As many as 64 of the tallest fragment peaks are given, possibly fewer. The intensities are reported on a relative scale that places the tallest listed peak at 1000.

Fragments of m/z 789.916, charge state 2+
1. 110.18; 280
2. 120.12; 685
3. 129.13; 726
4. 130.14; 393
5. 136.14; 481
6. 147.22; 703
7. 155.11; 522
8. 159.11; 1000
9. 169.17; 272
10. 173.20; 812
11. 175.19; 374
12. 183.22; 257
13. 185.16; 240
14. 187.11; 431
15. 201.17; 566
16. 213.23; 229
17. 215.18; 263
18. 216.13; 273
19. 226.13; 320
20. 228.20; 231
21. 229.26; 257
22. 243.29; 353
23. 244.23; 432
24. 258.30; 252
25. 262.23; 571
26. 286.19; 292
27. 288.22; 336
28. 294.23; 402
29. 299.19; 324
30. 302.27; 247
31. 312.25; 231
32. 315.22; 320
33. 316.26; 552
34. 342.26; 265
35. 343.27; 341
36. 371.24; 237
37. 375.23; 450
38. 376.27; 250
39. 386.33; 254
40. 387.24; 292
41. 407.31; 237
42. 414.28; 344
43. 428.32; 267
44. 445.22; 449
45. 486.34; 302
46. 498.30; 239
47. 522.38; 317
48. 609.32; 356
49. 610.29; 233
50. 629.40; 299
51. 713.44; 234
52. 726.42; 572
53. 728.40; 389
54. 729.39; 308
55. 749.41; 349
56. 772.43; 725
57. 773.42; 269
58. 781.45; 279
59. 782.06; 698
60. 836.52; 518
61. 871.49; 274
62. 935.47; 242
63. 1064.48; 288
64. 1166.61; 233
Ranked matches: unknown

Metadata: The sample under study is from Salmonella phage SPN3US. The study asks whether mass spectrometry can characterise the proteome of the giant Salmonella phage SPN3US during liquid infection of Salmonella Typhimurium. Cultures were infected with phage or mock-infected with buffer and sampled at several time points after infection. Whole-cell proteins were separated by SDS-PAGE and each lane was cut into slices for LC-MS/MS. Experimental condition: material: cells; medium: M9CA medium with glucose. The protease used was trypsin. The experiment used Orbitrap Fusion Lumos as its mass spectrometer. Fragment masses are of low resolution, good to about 0.5 m/z.